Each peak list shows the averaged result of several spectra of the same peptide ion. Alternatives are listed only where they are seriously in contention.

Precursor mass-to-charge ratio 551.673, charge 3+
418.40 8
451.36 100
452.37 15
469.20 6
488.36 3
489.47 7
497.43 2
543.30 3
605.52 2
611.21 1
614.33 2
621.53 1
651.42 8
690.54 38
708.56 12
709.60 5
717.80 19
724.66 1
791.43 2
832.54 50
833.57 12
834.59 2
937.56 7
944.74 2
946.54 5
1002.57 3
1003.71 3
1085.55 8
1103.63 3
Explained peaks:
ion	m/z
b1	418.40
y1	451.36
y1 M+1	452.37
b2	489.47
b8-H2O²⁺	543.30
y3	651.42
y4-H2O	690.54
y4	708.56
y4 M+1	709.60
b5	832.54
b5 M+1	833.57
b7	1002.57
b8	1103.63
Sequence: (+304.21)-LADIDIGTVK(+304.21)
Probability correct: 99%
Could also be: -
PTMs: an iTRAQ 8-plex tag on the N-terminus and an iTRAQ 8-plex tag on K10
Elemental formula: C60[13C]14H129N17[15N]2O22
Calculated mass: 1651.9970 Da
Source protein: Photosynthetic NDH subunit of subcomplex B 1, chloroplastic (PNSB1, Q9S9N6)
Residues: 439-448
Protein's organism: Arabidopsis thaliana

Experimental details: The origin of the sample is Arabidopsis thaliana. Fragmentation by CID. Fragment masses are of low resolution, good to about 0.5 m/z.